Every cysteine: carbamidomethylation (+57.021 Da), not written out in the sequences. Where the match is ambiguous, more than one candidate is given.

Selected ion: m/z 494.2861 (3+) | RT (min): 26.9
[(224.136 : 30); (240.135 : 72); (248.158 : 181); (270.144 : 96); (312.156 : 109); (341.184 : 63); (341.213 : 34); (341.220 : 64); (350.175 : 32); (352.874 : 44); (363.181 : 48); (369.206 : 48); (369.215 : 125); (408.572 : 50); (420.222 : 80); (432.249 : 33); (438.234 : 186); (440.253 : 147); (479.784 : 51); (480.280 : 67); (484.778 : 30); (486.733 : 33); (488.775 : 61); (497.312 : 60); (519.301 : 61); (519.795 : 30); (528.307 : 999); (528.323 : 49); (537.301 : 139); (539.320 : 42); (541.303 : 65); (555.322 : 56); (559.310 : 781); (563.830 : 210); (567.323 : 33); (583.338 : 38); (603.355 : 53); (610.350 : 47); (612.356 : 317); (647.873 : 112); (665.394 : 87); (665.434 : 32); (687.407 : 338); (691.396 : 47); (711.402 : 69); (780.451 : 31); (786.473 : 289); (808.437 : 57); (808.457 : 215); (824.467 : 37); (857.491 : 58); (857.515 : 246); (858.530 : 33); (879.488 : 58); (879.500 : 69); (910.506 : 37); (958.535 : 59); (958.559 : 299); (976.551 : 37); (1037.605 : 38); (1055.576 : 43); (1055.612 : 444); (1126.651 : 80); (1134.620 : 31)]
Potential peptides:
- VSAPAPTAVKPVDTK | near certain
PTMs: none
Monoisotopic mass: 1479.8297 Da
Share of listed intensity explained: 77%
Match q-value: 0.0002
Species: Candidatus Lokiarchaeum
Neutral mass: 1479.836 Da
Residues the ladder does not order: P11-D13, T14-K15
Ions assigned: 240.135 b3-H2O | 248.158 y2 | 270.144 APT internal | 312.156 PVD internal | 341.184 APTA internal | 369.215 PTAV internal | 408.572 y12+++ | 432.249 y13+++ | 438.234 PAPTA internal | 440.253 KPVD internal | 479.784 y9++ | 497.312 PTAVK internal | 519.301 y10-H2O++ | 519.795 y10-NH3++ | 528.307 y10++ | 537.301 PAPTAV internal | 541.303 y5-H2O | 555.322 y11-NH3++ | 559.310 y5 | 563.830 y11++ | 603.355 y12-H2O++ | 612.356 y12++ | 647.873 y13++ | 687.407 y6 | 691.396 y14++ | 786.473 y7 | 857.515 y8 | 958.559 y9 | 1037.605 y10-H2O | 1055.612 y10 | 1126.651 y11

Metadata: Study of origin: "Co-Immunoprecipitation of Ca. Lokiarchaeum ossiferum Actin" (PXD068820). Origin (species): Candidatus Lokiarchaeum ossiferum. Conditions of this sample: material: formaldehyde-crosslinked cell lysate; treatment: anti-Lokiactin antibody pull-down; extract: immunoprecipitation, on-bead digest. Digestion of the proteins employed trypsin. Analysis was carried out on timsTOF HT.